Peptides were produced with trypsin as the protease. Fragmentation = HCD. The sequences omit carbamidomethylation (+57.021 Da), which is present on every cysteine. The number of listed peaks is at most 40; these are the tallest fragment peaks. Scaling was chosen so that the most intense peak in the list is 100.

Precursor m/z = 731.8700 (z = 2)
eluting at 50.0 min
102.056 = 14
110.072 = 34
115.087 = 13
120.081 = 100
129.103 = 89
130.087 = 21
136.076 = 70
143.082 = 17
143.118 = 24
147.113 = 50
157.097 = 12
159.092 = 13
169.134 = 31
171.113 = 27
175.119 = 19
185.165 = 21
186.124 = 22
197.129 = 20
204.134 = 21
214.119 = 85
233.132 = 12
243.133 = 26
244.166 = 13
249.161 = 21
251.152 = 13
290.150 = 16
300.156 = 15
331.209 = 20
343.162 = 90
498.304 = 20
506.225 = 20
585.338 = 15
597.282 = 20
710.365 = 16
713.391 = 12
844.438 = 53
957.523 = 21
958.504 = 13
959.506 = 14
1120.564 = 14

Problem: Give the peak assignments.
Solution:
147.113,y1 +K
498.304,y4 +HLT
585.338,y5 +S
713.391,y6 +Q
844.438,y7 +M
957.523,y8 +I
214.119,b2 +[Carbamyl]-GL
343.162,b3 +E
506.225,b4 +Y
129.103,y1-H2O
130.087,y1-NH3
186.124,a2
243.133,int LE
251.152,int HL
102.056,immonium E
110.072,immonium H
136.076,immonium Y

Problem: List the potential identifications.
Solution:
1) [Carbamyl]-GLEYIMQSHLTK	very high, 99%

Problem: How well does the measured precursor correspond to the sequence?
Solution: By calculation the m/z is 731.8716, which means an error of -2.2 ppm.

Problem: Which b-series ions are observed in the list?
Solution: b2, b3 and b4.

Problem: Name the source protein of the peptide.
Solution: Collagen alpha-3(VI) chain (COL6A3, P12111), residues 121 to 132.